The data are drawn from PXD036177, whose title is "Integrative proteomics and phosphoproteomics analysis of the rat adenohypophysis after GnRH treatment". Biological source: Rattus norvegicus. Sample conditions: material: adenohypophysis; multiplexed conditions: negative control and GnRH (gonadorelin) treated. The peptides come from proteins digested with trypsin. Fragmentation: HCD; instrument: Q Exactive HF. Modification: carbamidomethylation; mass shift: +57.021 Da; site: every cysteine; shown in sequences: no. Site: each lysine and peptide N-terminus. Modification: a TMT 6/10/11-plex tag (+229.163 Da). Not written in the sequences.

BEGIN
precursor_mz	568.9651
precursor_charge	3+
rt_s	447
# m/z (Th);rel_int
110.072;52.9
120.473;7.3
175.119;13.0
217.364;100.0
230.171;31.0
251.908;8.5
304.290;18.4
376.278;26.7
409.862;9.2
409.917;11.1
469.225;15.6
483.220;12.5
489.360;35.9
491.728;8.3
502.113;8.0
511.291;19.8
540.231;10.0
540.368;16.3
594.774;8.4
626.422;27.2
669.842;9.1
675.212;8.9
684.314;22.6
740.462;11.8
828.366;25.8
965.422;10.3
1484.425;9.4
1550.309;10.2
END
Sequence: HSDDSGHNHLK (99%)
PTMs: only the fixed ones; Elemental formula: C66[13C]8H115N21[15N]2O23; Calculated monoisotopic mass: 1703.8745 Da; Cleavages seen: 7 of 10; Protein: Glycoprotein-N-acetylgalactosamine 3-beta-galactosyltransferase 1 (C1galt1, Q9JJ05); Species: Rattus norvegicus; Precursor neutral mass: 1703.873 Da
Fragment ions: 110.07 -> H immonium | 230.17 -> intact tag | 376.28 -> y1 | 483.22 -> b7²⁺ | 489.36 -> y2 | 511.29 -> y7²⁺ | 540.23 -> b8²⁺ | 626.42 -> y3 | 669.84 -> y10²⁺ | 684.31 -> b4 | 740.46 -> y4 | 828.37 -> b6 | 965.42 -> b7